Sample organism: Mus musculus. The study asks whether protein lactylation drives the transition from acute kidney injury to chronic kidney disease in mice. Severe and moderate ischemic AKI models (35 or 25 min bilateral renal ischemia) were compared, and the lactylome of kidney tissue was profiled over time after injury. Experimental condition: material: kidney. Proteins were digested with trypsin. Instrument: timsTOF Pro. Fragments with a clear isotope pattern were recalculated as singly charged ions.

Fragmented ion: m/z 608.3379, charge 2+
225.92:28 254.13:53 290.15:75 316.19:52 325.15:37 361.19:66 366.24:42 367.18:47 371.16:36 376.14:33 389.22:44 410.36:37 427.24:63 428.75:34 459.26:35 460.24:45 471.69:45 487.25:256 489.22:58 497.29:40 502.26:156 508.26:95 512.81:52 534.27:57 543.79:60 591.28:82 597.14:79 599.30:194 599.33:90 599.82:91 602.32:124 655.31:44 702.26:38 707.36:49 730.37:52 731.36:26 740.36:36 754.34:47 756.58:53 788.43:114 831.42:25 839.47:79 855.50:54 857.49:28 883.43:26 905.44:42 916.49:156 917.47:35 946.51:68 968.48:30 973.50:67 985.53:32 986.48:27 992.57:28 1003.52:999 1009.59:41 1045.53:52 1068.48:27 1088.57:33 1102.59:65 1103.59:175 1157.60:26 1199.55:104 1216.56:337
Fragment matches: [(290.15, "y(2)"), (361.19, "y(3)"), (502.26, "y(8)++"), (599.33, "p-H2O++"), (599.82, "p-NH3++"), (602.32, "y(5)"), (788.43, "y(6)"), (855.50, "b(7)"), (916.49, "y(7)"), (986.48, "y(8)-NH3"), (1003.52, "y(8)"), (1102.59, "y(9)")]
Potential peptides:
* IVSQK[+58.0055]QIADR	medium, 75%